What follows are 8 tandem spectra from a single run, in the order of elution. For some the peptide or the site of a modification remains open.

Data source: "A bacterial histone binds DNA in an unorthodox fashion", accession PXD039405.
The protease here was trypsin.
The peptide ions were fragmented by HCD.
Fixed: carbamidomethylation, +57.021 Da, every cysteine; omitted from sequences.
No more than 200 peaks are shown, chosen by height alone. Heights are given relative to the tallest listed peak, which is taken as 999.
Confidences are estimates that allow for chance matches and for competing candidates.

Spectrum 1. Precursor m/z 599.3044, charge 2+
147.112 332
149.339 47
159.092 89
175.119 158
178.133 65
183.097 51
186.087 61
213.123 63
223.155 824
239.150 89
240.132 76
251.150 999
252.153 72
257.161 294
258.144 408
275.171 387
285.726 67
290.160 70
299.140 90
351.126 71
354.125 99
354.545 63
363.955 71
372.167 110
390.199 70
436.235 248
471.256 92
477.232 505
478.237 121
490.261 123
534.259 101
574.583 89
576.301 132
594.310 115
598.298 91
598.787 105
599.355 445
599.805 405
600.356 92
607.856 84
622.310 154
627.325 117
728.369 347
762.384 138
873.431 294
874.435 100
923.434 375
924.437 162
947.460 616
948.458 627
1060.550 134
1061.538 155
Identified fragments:
147.112	y1+ +K
275.171	y2+ +Q
390.199	y3+ +D
477.232	y4+ +S
576.301	y5+ +V
762.384	y6+ +W
947.460	y8+ +GQ
1060.550	y9+ +L
251.150	b2+ +HL
436.235	b4+ +GQ
622.310	b5+ +W
923.434	b8+ +VSD
257.161	y2-H2O+
258.144	y2-NH3+
290.160	b3-H2O+
223.155	a2+
186.087	int GQ
372.167	int GQW
159.092	Imm-W
252.153	b2+ M+1
478.237	y4+ M+1
924.437	b8+ M+1
948.458	y8+ M+1
Call: HLGQWVSDQK - 99%

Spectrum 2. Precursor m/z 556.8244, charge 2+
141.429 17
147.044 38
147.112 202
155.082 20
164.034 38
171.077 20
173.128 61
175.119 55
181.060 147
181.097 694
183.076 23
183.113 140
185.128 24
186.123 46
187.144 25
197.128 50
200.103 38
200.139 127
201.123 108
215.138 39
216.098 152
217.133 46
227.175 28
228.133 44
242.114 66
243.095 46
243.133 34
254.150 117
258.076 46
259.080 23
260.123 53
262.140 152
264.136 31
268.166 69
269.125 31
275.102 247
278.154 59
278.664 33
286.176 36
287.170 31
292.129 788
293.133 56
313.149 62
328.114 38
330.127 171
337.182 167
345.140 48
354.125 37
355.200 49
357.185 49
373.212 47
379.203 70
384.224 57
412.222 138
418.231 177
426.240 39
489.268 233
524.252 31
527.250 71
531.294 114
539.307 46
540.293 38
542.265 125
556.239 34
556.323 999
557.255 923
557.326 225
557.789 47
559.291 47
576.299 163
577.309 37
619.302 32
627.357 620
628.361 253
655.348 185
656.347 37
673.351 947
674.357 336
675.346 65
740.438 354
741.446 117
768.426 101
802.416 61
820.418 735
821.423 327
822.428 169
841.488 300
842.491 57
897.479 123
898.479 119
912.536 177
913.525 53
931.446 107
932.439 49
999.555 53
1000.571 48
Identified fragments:
175.119	y1+ +R
278.664	y5++
627.357	y6+ +A
740.438	y7+ +L
841.488	y8+ +T
912.536	y9+ +A
999.555	y10+ +S
201.123	b2+ +LS
373.212	b4+ +AT
183.113	b2-H2O+
254.150	b3-H2O+
355.200	b4-H2O+
173.128	a2+
242.114	int SAT-H2O
260.123	int SAT
268.166	int ATL-H2O
269.125	int PGN
286.176	int ATL
628.361	y6+ M+1
741.446	y7+ M+1
842.491	y8+ M+1
Call: LSATLAPGNIR - 99%
Apparently also in the isolation window: SQEIIYTMK (2+), giving y1+ 147.112, b2+ 216.098, y2+ 278.154, b3+ 345.140, y3+ 379.203, y4+ 542.265, y5+ 655.348, y7+ 897.479

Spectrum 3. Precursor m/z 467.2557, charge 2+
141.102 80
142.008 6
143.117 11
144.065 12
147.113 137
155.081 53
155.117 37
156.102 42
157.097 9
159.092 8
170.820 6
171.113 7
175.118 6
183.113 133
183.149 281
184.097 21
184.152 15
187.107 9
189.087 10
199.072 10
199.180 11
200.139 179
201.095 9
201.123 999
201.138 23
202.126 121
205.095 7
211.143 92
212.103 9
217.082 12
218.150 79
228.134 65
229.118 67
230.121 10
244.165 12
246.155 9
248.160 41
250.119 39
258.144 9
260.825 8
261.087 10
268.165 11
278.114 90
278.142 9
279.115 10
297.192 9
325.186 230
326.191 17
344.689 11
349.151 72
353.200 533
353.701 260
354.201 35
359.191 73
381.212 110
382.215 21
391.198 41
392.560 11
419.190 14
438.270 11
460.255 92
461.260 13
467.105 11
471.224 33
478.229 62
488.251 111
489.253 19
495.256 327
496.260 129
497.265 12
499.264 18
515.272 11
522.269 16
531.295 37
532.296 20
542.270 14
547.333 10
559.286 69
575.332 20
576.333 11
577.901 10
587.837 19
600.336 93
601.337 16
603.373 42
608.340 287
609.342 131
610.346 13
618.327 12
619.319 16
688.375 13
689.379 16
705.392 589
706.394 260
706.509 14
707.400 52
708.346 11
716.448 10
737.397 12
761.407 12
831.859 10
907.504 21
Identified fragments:
147.113	y1+ +K
218.150	y2+ +A
381.212	y3+ +Y
495.256	y4+ +N
608.340	y5+ +I
705.392	y6+ +P
353.200	y6++
229.118	b2+ +DL
200.139	y2-H2O+
478.229	y4-NH3+
344.689	y6-NH3++
201.123	a2+
183.149	int LP-CO
211.143	int LP
250.119	int NY-CO
278.114	int NY
349.151	int NYA
391.198	int INY
438.270	int LPIN
488.251	int PINY
559.286	int PINYA
184.152	int LP-CO M+1
202.126	a2+ M+1
230.121	b2+ M+1
279.115	int NY M+1
353.701	y6++ M+1
354.201	y6++ M+2
382.215	y3+ M+1
489.253	int PINY M+1
496.260	y4+ M+1
497.265	y4+ M+2
609.342	y5+ M+1
610.346	y5+ M+2
706.394	y6+ M+1
707.400	y6+ M+2
Call: DLPINYAK - 70% / DIPINYAK - 25%
Apparently also in the isolation window: NLPGIGLHPNLEK (3+), giving b2+ 228.134, b3+ 325.186, y5+ 600.336, y6+ 737.397, y8+ 907.504

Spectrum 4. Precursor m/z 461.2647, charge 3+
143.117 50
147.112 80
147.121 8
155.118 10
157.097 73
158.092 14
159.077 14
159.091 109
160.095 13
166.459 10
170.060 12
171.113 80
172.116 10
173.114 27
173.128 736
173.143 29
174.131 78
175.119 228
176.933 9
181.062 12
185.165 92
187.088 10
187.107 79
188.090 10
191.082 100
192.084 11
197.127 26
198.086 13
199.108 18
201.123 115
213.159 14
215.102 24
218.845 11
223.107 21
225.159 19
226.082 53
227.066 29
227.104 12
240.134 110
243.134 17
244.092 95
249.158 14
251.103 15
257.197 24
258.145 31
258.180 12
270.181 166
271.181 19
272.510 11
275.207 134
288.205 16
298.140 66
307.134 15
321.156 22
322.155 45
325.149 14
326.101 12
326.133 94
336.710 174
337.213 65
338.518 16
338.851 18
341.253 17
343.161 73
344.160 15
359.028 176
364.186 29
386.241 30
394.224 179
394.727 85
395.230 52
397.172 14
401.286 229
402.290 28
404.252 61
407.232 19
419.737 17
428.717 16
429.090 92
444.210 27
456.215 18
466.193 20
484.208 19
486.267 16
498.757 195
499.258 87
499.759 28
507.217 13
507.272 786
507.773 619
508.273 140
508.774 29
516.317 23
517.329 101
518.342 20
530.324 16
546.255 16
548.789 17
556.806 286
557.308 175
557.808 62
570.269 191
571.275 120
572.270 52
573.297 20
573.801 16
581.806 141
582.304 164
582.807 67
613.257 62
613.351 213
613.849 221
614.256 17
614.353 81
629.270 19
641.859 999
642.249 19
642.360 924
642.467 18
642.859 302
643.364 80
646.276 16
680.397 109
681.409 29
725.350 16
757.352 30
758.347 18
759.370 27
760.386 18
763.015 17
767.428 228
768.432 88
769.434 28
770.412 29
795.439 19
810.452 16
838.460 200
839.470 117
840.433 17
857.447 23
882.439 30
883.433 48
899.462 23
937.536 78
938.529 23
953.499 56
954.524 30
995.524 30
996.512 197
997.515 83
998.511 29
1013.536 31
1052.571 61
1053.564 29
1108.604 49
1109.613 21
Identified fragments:
175.119	y1+ +R
288.205	y2+ +I
401.286	y3+ +I
516.317	y4+ +D
336.710	y5++ +R
394.224	y6++ +D
1013.536	y8+ +PE
507.272	y8++
556.806	y9++ +V
613.351	y10++ +L
641.859	y11++ +G
157.097	b2+ +VG
270.181	b3+ +L
158.092	y1-NH3+
770.412	y6-NH3+
899.462	y7-NH3+
995.524	y8-H2O+
996.512	y8-NH3+
498.757	y8-NH3++
143.117	int GL-CO
171.113	int GL
185.165	int LV-CO
197.127	int VP
199.108	int PE-CO
213.159	int LV
227.104	int PE
613.257	int PEDRD
172.116	int GL M+1
271.181	b3+ M+1
337.213	y5++ M+1
394.727	y6++ M+1
395.230	y6++ M+2
402.290	y3+ M+1
499.258	y8-NH3++ M+1
499.759	y8-NH3++ M+2
507.773	y8++ M+1
508.273	y8++ M+2
508.774	y8++ M+3
557.308	y9++ M+1
557.808	y9++ M+2
613.849	y10++ M+1
614.256	int PEDRD M+1
614.353	y10++ M+2
642.360	y11++ M+1
642.859	y11++ M+2
643.364	y11++ M+3
997.515	y8-NH3+ M+1
998.511	y8-NH3+ M+2
Call: VGLVPEDRDIIR - 99%
Apparently also in the isolation window: TVQDVASYLEKK (3+), giving y1+ 147.112, b2+ 201.123, y2+ 275.207, y3+ 404.252, b4+ 444.210, y5+ 680.397, y6+ 767.428, y7+ 838.460, y8+ 937.536

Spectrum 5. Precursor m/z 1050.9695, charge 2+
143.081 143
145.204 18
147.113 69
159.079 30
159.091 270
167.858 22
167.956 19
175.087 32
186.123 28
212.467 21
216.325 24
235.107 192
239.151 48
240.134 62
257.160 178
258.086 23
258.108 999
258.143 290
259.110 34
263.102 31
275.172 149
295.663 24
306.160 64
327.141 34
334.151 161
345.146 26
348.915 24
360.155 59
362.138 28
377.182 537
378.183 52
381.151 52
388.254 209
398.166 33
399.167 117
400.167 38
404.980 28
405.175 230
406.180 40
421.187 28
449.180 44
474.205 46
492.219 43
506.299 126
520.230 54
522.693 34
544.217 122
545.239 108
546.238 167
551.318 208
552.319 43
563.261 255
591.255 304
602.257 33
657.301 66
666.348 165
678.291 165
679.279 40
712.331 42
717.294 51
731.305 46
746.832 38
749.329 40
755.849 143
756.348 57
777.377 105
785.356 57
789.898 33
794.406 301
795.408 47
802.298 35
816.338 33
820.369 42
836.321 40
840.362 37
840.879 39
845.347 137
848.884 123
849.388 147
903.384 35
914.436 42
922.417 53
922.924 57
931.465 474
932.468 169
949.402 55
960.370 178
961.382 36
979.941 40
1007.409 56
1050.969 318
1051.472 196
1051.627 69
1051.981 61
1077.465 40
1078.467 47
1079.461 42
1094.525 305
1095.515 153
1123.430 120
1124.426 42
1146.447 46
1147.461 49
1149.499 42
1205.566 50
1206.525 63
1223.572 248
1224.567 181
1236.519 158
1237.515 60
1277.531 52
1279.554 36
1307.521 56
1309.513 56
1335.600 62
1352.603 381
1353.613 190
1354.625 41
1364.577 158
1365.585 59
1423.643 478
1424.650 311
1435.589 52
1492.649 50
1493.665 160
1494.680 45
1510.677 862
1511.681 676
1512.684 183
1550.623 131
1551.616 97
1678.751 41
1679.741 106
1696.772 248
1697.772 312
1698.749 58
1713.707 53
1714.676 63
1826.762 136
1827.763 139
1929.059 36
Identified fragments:
147.113	y1+ +K
275.172	y2+ +Q
388.254	y3+ +L
551.318	y4+ +Y
666.348	y5+ +D
794.406	y6+ +Q
931.465	y7+ +H
1094.525	y8+ +Y
1223.572	y9+ +E
1352.603	y10+ +E
1423.643	y11+ +A
712.331	y11++
1510.677	y12+ +S
755.849	y12++
1696.772	y13+ +W
848.884	y13++
922.417	y14++ +F
979.941	y15++ +D
143.081	b2+ +AA
258.108	b3+ +D
405.175	b4+ +F
591.255	b5+ +W
678.291	b6+ +S
749.329	b7+ +A
1007.409	b9+ +EE
1307.521	b11+ +YH
1435.589	b12+ +Q
1550.623	b13+ +D
1713.707	b14+ +Y
1826.762	b15+ +L
257.160	y2-H2O+
258.143	y2-NH3+
777.377	y6-NH3+
914.436	y7-NH3+
1205.566	y9-H2O+
1206.525	y9-NH3+
1335.600	y10-NH3+
1492.649	y12-H2O+
1493.665	y12-NH3+
746.832	y12-H2O++
1678.751	y13-H2O+
1679.741	y13-NH3+
840.362	y13-NH3++
731.305	b7-H2O+
377.182	a4+
563.261	a5+
1050.969	p++
235.107	int DF-CO
263.102	int DF
381.151	int HQD
421.187	int FWS
449.180	int DFW
544.217	int YHQD
159.091	Imm-W
259.110	b3+ M+1
378.183	a4+ M+1
406.180	b4+ M+1
552.319	y4+ M+1
756.348	y12++ M+1
795.408	y6+ M+1
849.388	y13++ M+1
922.924	y14++ M+1
932.468	y7+ M+1
1051.472	p++ M+1
1051.981	p++ M+2
1224.567	y9+ M+1
1353.613	y10+ M+1
1354.625	y10+ M+2
1424.650	y11+ M+1
1494.680	y12-NH3+ M+1
1511.681	y12+ M+1
1512.684	y12+ M+2
1551.616	b13+ M+1
1697.772	y13+ M+1
1827.763	b15+ M+1
Call: AADFWSAEEYHQDYLQK - 99%

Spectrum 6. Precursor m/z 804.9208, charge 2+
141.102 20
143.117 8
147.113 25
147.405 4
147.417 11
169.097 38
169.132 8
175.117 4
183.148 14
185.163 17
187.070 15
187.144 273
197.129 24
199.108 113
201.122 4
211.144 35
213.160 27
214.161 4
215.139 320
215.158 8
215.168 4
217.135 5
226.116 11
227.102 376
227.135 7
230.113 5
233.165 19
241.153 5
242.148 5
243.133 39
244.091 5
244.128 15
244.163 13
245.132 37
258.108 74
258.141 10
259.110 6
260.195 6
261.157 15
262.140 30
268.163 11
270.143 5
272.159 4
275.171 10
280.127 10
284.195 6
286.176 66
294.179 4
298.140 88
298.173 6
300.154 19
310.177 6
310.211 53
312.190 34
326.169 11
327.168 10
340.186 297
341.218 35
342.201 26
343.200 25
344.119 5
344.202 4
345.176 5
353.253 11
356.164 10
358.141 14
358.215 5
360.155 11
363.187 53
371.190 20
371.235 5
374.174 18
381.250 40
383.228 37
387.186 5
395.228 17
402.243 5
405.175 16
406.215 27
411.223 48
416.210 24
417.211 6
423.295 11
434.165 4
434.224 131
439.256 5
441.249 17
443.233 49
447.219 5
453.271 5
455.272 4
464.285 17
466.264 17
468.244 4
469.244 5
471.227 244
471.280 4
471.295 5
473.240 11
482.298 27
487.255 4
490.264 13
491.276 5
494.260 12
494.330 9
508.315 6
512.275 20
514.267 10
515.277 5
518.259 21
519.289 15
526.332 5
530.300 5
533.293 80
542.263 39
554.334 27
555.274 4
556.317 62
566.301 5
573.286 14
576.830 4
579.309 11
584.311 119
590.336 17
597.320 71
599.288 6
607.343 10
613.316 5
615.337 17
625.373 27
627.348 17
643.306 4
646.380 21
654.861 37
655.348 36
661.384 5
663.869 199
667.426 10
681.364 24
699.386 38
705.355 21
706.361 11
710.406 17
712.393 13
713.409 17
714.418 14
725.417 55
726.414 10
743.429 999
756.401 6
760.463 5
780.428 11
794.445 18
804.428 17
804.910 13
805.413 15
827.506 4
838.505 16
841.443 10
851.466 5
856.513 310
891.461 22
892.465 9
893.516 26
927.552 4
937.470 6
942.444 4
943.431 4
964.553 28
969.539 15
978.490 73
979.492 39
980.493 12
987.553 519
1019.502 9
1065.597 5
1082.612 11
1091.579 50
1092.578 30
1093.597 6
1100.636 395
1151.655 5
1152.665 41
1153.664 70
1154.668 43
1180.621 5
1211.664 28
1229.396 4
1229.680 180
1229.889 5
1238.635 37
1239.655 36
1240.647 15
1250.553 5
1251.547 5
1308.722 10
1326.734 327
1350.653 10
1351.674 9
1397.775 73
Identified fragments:
147.113	y1+ +K
275.171	y2+ +Q
406.215	y3+ +M
519.289	y4+ +L
590.336	y5+ +A
705.355	y6+ +D
891.461	y8+ +SV
978.490	y9+ +S
1091.579	y10+ +I
1238.635	y11+ +F
258.108	b3+ +AGE
371.190	b4+ +I
518.259	b5+ +F
1019.502	b10+
258.141	y2-NH3+
230.113	a3+
490.264	a5+
259.110	b3+ M+1
706.361	y6+ M+1
892.465	y8+ M+1
979.492	y9+ M+1
980.493	y9+ M+2
1092.578	y10+ M+1
Call: AGEIFISSVDALMQK - 90%

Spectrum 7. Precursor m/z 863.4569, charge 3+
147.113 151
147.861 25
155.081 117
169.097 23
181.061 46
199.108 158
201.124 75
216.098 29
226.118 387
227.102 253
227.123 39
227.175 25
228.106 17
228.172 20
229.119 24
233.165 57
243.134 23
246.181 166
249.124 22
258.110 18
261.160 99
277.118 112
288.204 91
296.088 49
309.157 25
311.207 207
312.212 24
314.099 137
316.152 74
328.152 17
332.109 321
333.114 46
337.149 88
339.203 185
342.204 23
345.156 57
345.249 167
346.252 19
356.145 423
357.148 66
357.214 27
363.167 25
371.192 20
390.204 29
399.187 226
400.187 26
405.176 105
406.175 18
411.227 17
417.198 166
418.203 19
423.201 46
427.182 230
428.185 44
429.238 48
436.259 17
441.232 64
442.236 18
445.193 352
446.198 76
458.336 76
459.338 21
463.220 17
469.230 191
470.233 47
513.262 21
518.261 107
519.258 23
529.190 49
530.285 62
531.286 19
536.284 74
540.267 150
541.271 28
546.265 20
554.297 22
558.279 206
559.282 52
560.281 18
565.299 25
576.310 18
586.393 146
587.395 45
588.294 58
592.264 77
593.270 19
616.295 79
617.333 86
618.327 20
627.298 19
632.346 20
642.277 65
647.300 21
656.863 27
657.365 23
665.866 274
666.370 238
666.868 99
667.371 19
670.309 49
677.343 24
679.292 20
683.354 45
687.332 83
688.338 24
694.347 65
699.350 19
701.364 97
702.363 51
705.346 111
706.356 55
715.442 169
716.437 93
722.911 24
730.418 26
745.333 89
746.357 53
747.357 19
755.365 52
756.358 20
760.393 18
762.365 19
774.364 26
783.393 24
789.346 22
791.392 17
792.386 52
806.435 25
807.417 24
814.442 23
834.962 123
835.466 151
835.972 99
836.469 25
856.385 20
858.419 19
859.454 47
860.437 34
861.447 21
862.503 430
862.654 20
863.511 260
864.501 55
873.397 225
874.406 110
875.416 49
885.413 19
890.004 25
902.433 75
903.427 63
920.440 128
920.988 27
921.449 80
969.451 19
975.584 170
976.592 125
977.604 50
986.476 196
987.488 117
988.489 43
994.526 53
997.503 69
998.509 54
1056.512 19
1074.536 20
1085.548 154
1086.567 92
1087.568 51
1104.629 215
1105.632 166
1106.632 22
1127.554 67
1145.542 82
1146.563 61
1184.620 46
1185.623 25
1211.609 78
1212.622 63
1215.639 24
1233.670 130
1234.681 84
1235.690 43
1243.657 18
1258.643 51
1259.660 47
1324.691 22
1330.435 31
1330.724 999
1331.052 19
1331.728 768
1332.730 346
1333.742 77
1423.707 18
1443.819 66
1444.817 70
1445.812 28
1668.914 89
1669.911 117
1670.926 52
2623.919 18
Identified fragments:
147.113	y1+ +K
246.181	y2+ +V
345.249	y3+ +V
458.336	y4+ +I
586.393	y5+ +Q
715.442	y6+ +E
975.584	y8+ +IF
1104.629	y9+ +E
1233.670	y10+ +E
617.333	y10++
1330.724	y11+ +P
665.866	y11++
1443.819	y12+ +L
1668.914	y15+ +PGA
834.962	y15++
332.109	b3+ +ESD
445.193	b4+ +I
558.279	b5+ +I
705.346	b6+ +F
792.386	b7+ +S
920.440	b8+ +Q
1145.542	b11+ +PGA
1258.643	b12+ +L
228.172	y2-H2O+
656.863	y11-H2O++
314.099	b3-H2O+
427.182	b4-H2O+
540.267	b5-H2O+
687.332	b6-H2O+
774.364	b7-H2O+
902.433	b8-H2O+
1056.512	b10-H2O+
417.198	a4+
530.285	a5+
155.081	int PG
199.108	int PE-CO
201.124	int DI-CO
216.098	int SQ
226.118	int QP
227.102	int PE
227.175	int II
229.119	int DI
233.165	int IF-CO
243.134	int EI
249.124	int FE-CO
258.110	int EQ
261.160	int IF
277.118	int FE
316.152	int SDI
339.203	int PGAL
342.204	int DII
345.156	int FSQ-H2O
356.145	int PEE
363.167	int FSQ
371.192	int EQI
390.204	int EIF
405.176	int FEQ
411.227	int ALPE
429.238	int SDII
436.259	int PGALP
469.230	int LPEE
518.261	int IFEQ
565.299	int PGALPE
616.295	int PEEIF
227.123	int QP M+1
228.106	int PE M+1
333.114	b3+ M+1
346.252	y3+ M+1
357.148	int PEE M+1
406.175	int FEQ M+1
418.203	a4+ M+1
428.185	b4-H2O+ M+1
446.198	b4+ M+1
459.338	y4+ M+1
470.233	int LPEE M+1
531.286	a5+ M+1
541.271	b5-H2O+ M+1
559.282	b5+ M+1
560.281	b5+ M+2
587.395	y5+ M+1
657.365	y11-H2O++ M+1
666.370	y11++ M+1
666.868	y11++ M+2
667.371	y11++ M+3
688.338	b6-H2O+ M+1
835.466	y15++ M+1
835.972	y15++ M+2
836.469	y15++ M+3
921.449	b8+ M+1
976.592	y8+ M+1
977.604	y8+ M+2
1105.632	y9+ M+1
1106.632	y9+ M+2
1234.681	y10+ M+1
1235.690	y10+ M+2
1331.728	y11+ M+1
1332.730	y11+ M+2
1333.742	y11+ M+3
1444.817	y12+ M+1
1445.812	y12+ M+2
1669.911	y15+ M+1
1670.926	y15+ M+2
Call: ESDIIFSQPGALPEEIFEQIVVK - 99%

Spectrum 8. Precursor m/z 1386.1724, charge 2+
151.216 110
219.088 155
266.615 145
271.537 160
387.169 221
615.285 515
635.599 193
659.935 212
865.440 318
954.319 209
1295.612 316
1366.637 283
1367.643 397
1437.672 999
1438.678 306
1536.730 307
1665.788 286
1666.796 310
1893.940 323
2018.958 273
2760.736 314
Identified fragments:
865.440	y7+
1295.612	y11+
1366.637	y12+ +A
1437.672	y13+ +A
1536.730	y14+ +V
1665.788	y15+ +E
387.169	b4-NH3+
615.285	b6-NH3+
1367.643	y12+ M+1
1438.678	y13+ M+1
1666.796	y15+ M+1
Call: QFAGIDVFDIEVAATDVDVFCNAVR - 90%